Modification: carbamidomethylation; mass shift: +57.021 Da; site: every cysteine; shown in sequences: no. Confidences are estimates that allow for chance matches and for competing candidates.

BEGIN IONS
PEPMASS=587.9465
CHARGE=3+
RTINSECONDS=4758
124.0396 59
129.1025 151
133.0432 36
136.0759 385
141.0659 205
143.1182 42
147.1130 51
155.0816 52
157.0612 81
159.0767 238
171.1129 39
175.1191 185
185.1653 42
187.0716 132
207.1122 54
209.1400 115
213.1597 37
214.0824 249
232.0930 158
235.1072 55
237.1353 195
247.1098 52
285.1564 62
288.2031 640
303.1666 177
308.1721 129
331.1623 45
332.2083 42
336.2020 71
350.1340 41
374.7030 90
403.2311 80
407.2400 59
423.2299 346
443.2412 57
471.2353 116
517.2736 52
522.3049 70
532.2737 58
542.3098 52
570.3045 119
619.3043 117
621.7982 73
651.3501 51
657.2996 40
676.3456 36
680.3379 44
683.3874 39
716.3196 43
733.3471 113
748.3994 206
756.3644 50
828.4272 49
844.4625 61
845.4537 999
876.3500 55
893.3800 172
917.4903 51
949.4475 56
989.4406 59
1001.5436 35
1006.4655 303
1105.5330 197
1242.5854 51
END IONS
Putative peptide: GEYAVHVLCNSEDIR, probability 99%
Modified residues: only the fixed ones
Chemical formula: C74H116N22O26S
Share of listed intensity explained: 44%
Protein: Filamin-A (FLNA, P21333)
Residues: 641-655
Protein's organism: Homo sapiens
Order taken from the database: G1-E2, A4-V5
Identified fragments:
ion	m/z
C(cam) immonium	133.0432
Y immonium	136.0759
a2	159.0767
y1	175.1191
b2	187.0716
y2	288.2031
internal AVH	308.1721
internal VHV	336.2020
b3	350.1340
y3	403.2311
internal AVHV	407.2400
internal YAVH	471.2353
y4	532.2737
y5	619.3043
y10++	621.7982
b6	657.2996
y6-NH3	716.3196
y6	733.3471
b7	756.3644
y7-NH3	876.3500
y7	893.3800
y8-NH3	989.4406
y8	1006.4655
y9	1105.5330
y10	1242.5854

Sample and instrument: Material from Homo sapiens was analysed. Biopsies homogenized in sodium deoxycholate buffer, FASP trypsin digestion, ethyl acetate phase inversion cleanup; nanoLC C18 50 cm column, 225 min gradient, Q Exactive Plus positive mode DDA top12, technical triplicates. Recorded for this sample: material: colon mucosa biopsy (sigmoid); clinical group: ulcerative colitis (non-inflamed tissue); method: nanoLC C18, Q Exactive Plus, positive DDA, label-free. Method used for fragmentation: HCD.